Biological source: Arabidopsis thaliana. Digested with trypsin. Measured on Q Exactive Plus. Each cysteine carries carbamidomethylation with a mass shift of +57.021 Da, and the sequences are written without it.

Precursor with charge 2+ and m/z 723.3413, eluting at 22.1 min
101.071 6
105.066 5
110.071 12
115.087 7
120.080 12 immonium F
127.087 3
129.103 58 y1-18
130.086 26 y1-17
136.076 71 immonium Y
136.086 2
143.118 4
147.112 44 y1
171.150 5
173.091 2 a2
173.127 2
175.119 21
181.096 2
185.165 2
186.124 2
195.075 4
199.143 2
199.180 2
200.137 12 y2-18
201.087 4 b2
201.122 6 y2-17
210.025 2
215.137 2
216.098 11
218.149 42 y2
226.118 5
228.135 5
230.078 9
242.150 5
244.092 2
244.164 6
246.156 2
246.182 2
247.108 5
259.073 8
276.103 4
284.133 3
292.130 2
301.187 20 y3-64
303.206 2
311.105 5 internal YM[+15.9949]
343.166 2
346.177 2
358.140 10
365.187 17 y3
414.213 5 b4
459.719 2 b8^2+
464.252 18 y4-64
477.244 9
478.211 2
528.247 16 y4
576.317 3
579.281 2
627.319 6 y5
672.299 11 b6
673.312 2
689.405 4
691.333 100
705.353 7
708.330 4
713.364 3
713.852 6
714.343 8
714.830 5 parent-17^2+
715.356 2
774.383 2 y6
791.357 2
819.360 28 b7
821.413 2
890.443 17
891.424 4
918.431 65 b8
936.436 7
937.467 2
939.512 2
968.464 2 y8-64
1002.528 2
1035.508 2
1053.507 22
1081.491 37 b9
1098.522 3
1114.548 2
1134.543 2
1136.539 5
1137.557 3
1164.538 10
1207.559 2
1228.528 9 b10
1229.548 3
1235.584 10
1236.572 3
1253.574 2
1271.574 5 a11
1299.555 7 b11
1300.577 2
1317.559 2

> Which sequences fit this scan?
{"[+42.0106]-ASGREEFVYM[+15.9949]AK": 0.99}